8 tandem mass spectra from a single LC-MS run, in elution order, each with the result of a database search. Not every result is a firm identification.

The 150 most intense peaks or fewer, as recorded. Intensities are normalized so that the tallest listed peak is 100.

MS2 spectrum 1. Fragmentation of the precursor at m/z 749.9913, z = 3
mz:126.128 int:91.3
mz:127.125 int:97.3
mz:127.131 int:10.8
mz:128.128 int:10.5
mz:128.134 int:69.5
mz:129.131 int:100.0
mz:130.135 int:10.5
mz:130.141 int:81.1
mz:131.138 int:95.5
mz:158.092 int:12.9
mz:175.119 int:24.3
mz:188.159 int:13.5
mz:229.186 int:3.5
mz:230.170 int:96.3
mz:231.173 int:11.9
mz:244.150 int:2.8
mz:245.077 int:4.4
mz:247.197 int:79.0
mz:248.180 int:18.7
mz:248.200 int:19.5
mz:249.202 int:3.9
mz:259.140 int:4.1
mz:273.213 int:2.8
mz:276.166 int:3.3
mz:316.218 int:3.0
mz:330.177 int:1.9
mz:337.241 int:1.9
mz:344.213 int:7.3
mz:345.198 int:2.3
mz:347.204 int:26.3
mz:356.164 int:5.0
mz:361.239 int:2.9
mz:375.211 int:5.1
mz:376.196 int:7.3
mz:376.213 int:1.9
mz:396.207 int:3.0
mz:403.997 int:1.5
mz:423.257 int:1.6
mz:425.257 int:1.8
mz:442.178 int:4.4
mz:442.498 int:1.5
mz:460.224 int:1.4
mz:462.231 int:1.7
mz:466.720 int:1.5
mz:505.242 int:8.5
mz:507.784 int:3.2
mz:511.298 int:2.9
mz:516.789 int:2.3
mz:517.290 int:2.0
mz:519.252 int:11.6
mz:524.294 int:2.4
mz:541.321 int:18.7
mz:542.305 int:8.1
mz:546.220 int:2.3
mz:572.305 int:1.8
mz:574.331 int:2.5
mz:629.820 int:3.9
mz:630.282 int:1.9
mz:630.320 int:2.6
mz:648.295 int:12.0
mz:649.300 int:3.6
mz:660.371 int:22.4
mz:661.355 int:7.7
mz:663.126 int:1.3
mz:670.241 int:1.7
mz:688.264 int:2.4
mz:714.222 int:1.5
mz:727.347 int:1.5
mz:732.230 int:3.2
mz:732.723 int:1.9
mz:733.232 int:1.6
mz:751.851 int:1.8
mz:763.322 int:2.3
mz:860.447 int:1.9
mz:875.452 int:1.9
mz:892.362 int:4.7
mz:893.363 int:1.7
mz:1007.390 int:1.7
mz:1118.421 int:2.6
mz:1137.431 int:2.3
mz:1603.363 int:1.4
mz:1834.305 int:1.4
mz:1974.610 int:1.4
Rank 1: [TMT6plex]-NK[TMT6plex]S[Phospho]EDEDEDEGDATR
Est. probability: 99%
Fragment assignments:
reporter ion: 129.131
reporter ion: 127.125
cleaved tag: 230.170
reporter ion: 131.138
reporter ion: 126.128
reporter ion: 130.141
reporter ion: 128.134
y3: 347.204
y1: 175.119
y1-NH3: 158.092
y6: 648.295
cleaved tag M+1: 231.173
y5: 519.252
reporter ion: 127.131
reporter ion: 128.128
reporter ion: 130.135
b1: 344.213
y8: 892.362
y2-NH3: 259.140
b7-H3PO4++: 629.820
y6 M+1: 649.300
y2: 276.166
b5-H3PO4++: 507.784
a1: 316.218
b7-H3PO4++ M+1: 630.320
y10-H2O: 1118.421
y7: 763.322
y6-H2O: 630.282
y3-NH3: 330.177
b6-H3PO4++: 572.305
b9-H3PO4++: 751.851
y4: 462.231
y8 M+1: 893.363
y9: 1007.390

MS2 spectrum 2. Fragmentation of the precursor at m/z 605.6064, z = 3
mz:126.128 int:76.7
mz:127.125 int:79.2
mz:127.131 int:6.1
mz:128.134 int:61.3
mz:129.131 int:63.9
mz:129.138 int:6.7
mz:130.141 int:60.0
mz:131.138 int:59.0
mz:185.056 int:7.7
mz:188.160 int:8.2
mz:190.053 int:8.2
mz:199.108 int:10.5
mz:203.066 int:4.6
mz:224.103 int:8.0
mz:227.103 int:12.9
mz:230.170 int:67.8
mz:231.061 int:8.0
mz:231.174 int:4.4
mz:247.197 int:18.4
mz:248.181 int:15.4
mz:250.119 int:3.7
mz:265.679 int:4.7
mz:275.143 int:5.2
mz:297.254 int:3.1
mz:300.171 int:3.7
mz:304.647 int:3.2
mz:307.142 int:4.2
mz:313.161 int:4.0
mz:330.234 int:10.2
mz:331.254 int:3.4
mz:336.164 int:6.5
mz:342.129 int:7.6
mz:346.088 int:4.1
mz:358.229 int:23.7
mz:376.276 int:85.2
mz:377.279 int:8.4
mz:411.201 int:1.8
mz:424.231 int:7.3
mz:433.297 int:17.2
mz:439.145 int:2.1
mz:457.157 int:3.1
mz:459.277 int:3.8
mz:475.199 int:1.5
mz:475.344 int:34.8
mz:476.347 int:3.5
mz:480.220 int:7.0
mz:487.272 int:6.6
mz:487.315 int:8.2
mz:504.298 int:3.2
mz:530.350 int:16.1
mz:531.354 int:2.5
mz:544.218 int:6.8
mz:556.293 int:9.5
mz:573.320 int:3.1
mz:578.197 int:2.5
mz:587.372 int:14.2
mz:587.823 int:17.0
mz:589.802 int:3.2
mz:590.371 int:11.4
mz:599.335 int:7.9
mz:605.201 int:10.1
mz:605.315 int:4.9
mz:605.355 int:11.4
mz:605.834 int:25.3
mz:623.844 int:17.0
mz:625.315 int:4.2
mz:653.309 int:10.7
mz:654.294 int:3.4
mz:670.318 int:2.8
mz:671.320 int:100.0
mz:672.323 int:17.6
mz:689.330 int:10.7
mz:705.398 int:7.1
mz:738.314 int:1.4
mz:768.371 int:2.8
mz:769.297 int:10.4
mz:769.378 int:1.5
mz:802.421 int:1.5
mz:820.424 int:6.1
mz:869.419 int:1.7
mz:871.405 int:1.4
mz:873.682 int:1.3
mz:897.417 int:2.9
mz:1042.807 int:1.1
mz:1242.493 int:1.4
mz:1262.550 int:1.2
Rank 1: [TMT6plex]-QES[Phospho]DPEDDDVK[TMT6plex]
Est. probability: 99%
Fragment assignments:
b4-H3PO4: 671.320
y1: 376.276
reporter ion: 127.125
reporter ion: 126.128
cleaved tag: 230.170
reporter ion: 129.131
reporter ion: 128.134
reporter ion: 130.141
reporter ion: 131.138
y2: 475.344
b1: 358.229
b4-H3PO4 M+1: 672.323
int(PE): 227.103
y3: 590.371
int(PE-CO): 199.108
b4: 769.297
a1: 330.234
b3-H3PO4: 556.293
y1 M+1: 377.279
int(DD): 231.061
int(DPE): 342.129
y4: 705.398
reporter ion: 129.138
b2: 487.272
reporter ion: 127.131
y5: 820.424
int(DD-CO): 203.066
cleaved tag M+1: 231.174
int(DDD): 346.088
a2: 459.277
y2 M+1: 476.347
int(DPED): 457.157
b6-H3PO4: 897.417
b5-H3PO4: 768.371
y5-H2O: 802.421
b5-H3PO4 M+1: 769.378
b9-H3PO4: 1242.493

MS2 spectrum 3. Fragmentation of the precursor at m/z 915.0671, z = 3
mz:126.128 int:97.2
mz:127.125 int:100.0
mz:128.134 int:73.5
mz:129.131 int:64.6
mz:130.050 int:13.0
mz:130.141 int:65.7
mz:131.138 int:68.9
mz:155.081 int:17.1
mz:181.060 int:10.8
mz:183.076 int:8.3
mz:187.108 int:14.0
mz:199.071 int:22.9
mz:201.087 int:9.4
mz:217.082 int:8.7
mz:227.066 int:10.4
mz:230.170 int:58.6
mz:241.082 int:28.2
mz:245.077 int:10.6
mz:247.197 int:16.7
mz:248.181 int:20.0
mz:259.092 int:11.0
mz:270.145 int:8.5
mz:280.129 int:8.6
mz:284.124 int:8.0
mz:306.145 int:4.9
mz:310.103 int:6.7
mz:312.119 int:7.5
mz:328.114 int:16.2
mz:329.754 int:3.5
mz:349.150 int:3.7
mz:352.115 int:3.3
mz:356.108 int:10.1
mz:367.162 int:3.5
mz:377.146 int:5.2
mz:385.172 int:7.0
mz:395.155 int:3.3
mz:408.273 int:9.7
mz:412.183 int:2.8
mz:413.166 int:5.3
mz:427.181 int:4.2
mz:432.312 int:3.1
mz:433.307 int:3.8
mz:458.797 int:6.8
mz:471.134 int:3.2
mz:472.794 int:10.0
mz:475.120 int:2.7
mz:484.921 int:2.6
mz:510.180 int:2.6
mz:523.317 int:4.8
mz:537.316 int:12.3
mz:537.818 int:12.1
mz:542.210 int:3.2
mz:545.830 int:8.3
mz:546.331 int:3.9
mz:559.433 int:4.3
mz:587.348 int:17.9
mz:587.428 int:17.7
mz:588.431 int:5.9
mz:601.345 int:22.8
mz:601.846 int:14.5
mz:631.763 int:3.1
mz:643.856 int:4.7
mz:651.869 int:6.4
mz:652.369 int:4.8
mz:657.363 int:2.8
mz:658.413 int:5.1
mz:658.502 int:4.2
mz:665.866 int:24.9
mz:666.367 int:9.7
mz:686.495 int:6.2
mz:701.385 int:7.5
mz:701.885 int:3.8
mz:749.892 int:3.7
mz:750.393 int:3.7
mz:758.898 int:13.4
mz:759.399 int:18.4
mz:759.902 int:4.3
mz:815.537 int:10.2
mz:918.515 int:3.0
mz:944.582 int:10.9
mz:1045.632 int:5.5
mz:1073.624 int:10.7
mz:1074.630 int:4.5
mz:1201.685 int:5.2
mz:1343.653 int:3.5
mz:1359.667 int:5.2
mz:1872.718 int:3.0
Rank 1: [TMT6plex]-K[TMT6plex]VEEEGSPGDPDHEAS[Phospho]T[Phospho]QGR
Est. probability: 70%
Alternative assignments: [TMT6plex]-K[TMT6plex]VEEEGS[Phospho]PGDPDHEAS[Phospho]TQGR - 15%; [TMT6plex]-K[TMT6plex]VEEEGS[Phospho]PGDPDHEAST[Phospho]QGR - 5%
The site of the modification is ambiguous.
Fragment assignments for the leading candidate:
reporter ion: 127.125
reporter ion: 126.128
reporter ion: 128.134
reporter ion: 131.138
reporter ion: 130.141
reporter ion: 129.131
cleaved tag: 230.170
b1: 587.428
b5++: 537.316
b5++ M+1: 537.818
b4: 944.582
b5: 1073.624
b3: 815.537
b4++: 472.794
b3++: 408.273
b2: 686.495
b1 M+1: 588.431
a5: 1045.632
b5 M+1: 1074.630
a1: 559.433
a2: 658.502

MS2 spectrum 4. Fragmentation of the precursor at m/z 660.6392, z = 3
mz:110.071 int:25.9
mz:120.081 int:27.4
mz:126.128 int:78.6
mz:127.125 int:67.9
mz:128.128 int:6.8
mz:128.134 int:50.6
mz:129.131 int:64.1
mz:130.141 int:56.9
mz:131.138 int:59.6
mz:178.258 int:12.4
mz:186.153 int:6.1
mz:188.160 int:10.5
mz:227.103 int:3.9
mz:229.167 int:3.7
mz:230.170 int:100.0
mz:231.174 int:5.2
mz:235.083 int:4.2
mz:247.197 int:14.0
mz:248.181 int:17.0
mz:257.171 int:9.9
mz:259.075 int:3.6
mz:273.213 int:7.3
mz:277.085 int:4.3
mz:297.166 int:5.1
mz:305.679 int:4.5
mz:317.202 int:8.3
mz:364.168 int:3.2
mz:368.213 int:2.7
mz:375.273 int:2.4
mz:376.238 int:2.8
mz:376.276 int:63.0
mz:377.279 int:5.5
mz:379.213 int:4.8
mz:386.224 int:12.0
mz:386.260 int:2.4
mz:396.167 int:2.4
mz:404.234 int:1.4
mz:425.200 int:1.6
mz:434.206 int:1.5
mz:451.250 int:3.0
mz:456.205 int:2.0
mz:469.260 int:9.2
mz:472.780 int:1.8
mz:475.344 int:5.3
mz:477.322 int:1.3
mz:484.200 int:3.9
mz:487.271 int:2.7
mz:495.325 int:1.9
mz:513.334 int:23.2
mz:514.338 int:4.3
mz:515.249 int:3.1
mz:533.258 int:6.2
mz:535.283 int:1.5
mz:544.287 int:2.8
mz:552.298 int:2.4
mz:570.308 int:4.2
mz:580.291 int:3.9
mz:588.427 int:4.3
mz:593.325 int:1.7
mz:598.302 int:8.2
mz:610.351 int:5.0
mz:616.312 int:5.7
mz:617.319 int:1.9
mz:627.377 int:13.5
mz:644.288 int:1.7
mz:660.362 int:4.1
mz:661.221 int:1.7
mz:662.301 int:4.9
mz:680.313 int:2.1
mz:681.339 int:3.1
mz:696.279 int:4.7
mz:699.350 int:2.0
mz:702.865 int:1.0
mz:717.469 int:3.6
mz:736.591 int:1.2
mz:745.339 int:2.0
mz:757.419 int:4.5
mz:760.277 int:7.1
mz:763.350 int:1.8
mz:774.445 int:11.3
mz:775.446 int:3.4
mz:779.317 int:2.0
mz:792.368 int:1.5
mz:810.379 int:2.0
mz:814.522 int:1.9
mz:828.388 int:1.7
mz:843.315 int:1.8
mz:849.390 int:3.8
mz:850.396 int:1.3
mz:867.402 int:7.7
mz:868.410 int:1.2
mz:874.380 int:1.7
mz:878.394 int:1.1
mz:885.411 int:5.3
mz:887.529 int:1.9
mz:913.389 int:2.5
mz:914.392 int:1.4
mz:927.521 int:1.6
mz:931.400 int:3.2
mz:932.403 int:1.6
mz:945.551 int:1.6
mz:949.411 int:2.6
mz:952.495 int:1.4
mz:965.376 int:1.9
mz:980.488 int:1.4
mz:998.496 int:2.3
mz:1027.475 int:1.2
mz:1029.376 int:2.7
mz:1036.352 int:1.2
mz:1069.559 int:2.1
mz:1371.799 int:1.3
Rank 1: [TMT6plex]-SS[Phospho]M[Oxidation]EM[Oxidation]EGIFNHK[TMT6plex]
Est. probability: 95%
Fragment assignments:
cleaved tag: 230.170
reporter ion: 126.128
reporter ion: 127.125
reporter ion: 129.131
y1: 376.276
reporter ion: 131.138
reporter ion: 130.141
reporter ion: 128.134
immonium F: 120.081
immonium H: 110.071
y2: 513.334
y3: 627.377
b2-H3PO4: 386.224
y4: 774.445
y2++: 257.171
b1: 317.202
b4: 760.277
reporter ion: 128.128
b3-H3PO4: 533.258
y1 M+1: 377.279
cleaved tag M+1: 231.174
y3-NH3: 610.351
b4-H3PO4: 662.301
y4-NH3++: 379.213
b4-CH4SO: 696.279
y4-NH3: 757.419
y3-NH3++: 305.679
y2 M+1: 514.338
int(M[Oxidation]E): 277.085
b2: 484.200
int(M[Oxidation]E-H2O): 259.075
y4 M+1: 775.446
b7-CH4SO: 1029.376
a2: 456.205
y2-H2O: 495.325
y5: 887.529
y6++: 472.780
b5-CH4SO: 843.315
y6-NH3: 927.521
b6: 1036.352

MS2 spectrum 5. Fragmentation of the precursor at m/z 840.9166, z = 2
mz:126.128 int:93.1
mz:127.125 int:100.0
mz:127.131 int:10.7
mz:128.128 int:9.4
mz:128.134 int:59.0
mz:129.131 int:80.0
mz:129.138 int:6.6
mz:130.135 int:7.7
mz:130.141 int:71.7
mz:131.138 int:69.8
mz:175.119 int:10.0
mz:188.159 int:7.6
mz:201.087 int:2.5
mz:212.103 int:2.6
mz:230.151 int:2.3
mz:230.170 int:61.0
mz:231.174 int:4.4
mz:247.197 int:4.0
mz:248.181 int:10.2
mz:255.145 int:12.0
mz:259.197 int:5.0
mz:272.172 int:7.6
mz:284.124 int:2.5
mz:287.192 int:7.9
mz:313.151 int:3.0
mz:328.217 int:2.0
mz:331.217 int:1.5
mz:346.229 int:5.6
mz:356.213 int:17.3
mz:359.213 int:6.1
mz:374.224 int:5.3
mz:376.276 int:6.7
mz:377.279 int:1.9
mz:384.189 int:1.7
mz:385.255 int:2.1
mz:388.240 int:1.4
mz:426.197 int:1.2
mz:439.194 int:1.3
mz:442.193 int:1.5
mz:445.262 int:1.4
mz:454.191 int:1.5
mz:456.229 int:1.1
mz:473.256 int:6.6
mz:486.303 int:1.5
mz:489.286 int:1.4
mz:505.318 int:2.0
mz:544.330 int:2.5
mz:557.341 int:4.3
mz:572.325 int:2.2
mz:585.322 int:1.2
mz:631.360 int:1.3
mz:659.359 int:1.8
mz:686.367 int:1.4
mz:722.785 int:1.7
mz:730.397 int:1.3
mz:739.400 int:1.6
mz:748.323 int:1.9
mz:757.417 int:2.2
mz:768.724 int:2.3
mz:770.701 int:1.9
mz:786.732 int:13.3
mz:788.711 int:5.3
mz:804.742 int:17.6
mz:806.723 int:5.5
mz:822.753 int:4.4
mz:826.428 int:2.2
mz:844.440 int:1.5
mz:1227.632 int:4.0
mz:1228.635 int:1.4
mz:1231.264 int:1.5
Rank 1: [TMT6plex]-GS[Phospho]PNTASAEATLPR
Est. probability: 90%
Fragment assignments:
reporter ion: 127.125
reporter ion: 126.128
reporter ion: 129.131
reporter ion: 130.141
reporter ion: 131.138
cleaved tag: 230.170
reporter ion: 128.134
b2-H3PO4: 356.213
y2-NH3: 255.145
reporter ion: 127.131
y1: 175.119
reporter ion: 128.128
b1: 287.192
reporter ion: 130.135
y2: 272.172
reporter ion: 129.138
a1: 259.197
cleaved tag M+1: 231.174
y5: 557.341
y12: 1227.632
int(PNT): 313.151
y7: 757.417
b7-H3PO4: 826.428
y3: 385.255
b5-H2O: 748.323
int(PNTA): 384.189
b6-H3PO4: 739.400
y4: 486.303
b2: 454.191
y12 M+1: 1228.635
a2: 426.197

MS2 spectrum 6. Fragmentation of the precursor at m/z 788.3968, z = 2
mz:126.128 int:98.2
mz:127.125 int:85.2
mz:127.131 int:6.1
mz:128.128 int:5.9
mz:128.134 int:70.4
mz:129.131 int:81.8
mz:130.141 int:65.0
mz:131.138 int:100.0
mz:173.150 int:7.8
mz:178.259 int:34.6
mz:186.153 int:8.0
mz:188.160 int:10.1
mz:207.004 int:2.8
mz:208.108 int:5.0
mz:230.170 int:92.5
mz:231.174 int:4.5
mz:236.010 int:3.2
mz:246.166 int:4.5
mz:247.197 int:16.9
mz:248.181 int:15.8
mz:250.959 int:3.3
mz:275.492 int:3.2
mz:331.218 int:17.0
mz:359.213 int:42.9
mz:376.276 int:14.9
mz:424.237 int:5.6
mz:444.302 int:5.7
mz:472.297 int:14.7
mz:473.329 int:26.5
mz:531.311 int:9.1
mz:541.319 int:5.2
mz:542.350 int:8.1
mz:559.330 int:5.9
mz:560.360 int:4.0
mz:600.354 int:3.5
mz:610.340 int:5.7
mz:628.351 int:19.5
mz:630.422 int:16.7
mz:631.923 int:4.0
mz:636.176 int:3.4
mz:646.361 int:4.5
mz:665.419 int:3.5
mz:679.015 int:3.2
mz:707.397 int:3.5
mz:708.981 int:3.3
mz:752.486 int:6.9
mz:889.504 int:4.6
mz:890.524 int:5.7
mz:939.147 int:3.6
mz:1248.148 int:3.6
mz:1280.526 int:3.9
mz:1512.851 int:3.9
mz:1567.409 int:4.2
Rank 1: [TMT6plex]-ELSS[Phospho]PIS[Phospho]PK[TMT6plex]
Est. probability: 98%
Fragment assignments:
reporter ion: 131.138
reporter ion: 126.128
cleaved tag: 230.170
reporter ion: 127.125
reporter ion: 129.131
reporter ion: 128.134
reporter ion: 130.141
b1: 359.213
y2: 473.329
b4-H3PO4: 628.351
a1: 331.218
y1: 376.276
b2: 472.297
y3-H3PO4: 542.350
y5-H3PO4: 752.486
reporter ion: 127.131
reporter ion: 128.128
b3: 559.330
a2: 444.302
b3-H2O: 541.319
cleaved tag M+1: 231.174

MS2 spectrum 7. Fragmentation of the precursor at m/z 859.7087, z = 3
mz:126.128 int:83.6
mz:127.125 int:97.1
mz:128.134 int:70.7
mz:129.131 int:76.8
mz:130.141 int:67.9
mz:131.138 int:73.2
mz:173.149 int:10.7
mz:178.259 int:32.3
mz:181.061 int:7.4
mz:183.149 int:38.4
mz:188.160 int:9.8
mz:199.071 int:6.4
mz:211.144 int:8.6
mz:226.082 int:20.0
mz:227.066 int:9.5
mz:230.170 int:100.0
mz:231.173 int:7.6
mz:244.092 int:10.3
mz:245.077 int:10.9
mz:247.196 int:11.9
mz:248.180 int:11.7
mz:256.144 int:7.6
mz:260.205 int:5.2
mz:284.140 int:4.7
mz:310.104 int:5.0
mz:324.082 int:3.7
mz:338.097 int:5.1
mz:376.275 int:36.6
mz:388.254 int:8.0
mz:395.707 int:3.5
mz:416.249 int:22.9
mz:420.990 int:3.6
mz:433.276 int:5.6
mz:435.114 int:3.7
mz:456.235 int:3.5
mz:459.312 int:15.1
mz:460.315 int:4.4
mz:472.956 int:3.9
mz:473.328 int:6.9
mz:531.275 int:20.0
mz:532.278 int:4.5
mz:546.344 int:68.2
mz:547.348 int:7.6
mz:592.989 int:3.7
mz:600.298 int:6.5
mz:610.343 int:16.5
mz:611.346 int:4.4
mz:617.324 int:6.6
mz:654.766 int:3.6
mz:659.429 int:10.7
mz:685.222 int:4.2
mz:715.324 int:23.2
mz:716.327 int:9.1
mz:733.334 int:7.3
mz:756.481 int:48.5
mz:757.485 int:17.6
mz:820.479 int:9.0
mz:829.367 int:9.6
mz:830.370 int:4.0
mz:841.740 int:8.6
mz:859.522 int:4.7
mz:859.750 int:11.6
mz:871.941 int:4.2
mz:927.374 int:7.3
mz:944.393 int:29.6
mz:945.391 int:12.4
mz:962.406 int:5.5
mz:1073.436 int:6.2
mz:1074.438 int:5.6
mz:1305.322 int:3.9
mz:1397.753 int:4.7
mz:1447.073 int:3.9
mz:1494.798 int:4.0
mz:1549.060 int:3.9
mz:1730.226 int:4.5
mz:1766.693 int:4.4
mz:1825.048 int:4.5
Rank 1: [TMT6plex]-WDS[Phospho]DNDEENEDVPISM[Oxidation]K[TMT6plex]
Est. probability: 99%
Fragment assignments:
cleaved tag: 230.170
reporter ion: 127.125
reporter ion: 126.128
reporter ion: 129.131
reporter ion: 131.138
reporter ion: 128.134
y3-CH4SO: 546.344
reporter ion: 130.141
y5-CH4SO: 756.481
y1: 376.275
b6-H3PO4: 944.393
b4-H3PO4: 715.324
b1: 416.249
b2: 531.275
y5-CH4SO M+1: 757.485
y3: 610.343
y2-CH4SO: 459.312
b6-H3PO4 M+1: 945.391
y4-CH4SO: 659.429
b5-H3PO4: 829.367
b4-H3PO4 M+1: 716.327
y5: 820.479
a1: 388.254
y3-CH4SO M+1: 547.348
cleaved tag M+1: 231.173
b3-H3PO4: 600.298
b7-H3PO4: 1073.436
b7-H3PO4 M+1: 1074.438
b2 M+1: 532.278
y2-CH4SO M+1: 460.315
y3 M+1: 611.346
b5-H3PO4 M+1: 830.370

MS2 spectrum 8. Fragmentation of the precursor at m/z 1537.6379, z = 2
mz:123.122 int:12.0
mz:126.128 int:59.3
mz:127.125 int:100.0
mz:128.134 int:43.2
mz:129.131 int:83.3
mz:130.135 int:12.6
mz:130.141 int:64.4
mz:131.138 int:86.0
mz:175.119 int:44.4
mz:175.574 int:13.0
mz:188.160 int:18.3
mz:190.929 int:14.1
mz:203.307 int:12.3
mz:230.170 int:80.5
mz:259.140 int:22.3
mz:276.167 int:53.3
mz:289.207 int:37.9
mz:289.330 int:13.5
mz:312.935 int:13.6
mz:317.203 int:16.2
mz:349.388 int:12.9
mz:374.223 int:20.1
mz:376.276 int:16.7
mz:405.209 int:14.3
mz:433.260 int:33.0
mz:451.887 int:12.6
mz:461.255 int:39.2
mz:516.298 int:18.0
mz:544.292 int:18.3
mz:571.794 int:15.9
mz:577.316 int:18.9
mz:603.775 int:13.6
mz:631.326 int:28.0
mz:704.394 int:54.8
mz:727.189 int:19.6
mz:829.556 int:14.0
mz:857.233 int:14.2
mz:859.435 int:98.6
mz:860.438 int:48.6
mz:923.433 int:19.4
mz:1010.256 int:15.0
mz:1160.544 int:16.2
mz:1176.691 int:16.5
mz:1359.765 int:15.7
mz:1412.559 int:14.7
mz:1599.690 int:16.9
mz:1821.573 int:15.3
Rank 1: [TMT6plex]-SGSM[Oxidation]SLDPAVADGS[Phospho]ES[Phospho]ETEDSVLETR
Est. probability: 35%
Alternative assignments: [TMT6plex]-SGSM[Oxidation]SLDPAVADGS[Phospho]ESET[Phospho]EDSVLETR - 25%; [TMT6plex]-SGSM[Oxidation]SLDPAVADGSES[Phospho]ET[Phospho]EDSVLETR - 25%; something else - 15%
The site of the modification is ambiguous.
Fragment assignments for the leading candidate:
reporter ion: 127.125
b7-CH4SO: 859.435
reporter ion: 131.138
reporter ion: 129.131
cleaved tag: 230.170
reporter ion: 130.141
reporter ion: 126.128
y6: 704.394
y2: 276.167
b7-CH4SO M+1: 860.438
y1: 175.119
reporter ion: 128.134
b3: 461.255
a1: 289.207
a3: 433.260
b5-CH4SO: 631.326
y2-NH3: 259.140
b2: 374.223
b7: 923.433
b4-CH4SO: 544.292
y10-H2O: 1160.544
b1: 317.203
y3: 405.209
reporter ion: 130.135

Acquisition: Sample species: Homo sapiens. Sample details: strain: SGBS; material: preadipocyte cells; extract: TiO2-enriched phosphopeptides; multiplexed conditions: control and GPR146 knockdown, 3 replicates each. The protein sample was treated with trypsin for digestion. Fragmentation: HCD; instrument: Orbitrap Fusion Lumos.